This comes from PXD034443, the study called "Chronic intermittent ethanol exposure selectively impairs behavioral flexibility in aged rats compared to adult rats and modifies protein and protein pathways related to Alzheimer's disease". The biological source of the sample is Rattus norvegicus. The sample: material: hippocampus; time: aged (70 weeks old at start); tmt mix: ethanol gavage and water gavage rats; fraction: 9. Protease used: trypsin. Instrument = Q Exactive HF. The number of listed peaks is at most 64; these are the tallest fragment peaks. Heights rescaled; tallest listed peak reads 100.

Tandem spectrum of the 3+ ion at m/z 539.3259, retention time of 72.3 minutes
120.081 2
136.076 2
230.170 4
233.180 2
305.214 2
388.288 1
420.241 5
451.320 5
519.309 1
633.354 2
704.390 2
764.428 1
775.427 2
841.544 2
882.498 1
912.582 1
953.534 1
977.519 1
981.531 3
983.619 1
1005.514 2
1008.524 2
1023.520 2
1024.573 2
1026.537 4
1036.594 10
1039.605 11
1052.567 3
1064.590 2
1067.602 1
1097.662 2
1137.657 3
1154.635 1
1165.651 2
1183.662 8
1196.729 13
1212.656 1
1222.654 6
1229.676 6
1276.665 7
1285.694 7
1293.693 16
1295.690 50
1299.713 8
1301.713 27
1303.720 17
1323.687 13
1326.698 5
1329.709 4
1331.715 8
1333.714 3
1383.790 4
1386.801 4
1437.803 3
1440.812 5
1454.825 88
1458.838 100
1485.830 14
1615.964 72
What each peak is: no assignments
Peptide matches: no peptide assigned
Neutral mass: 1614.956 Da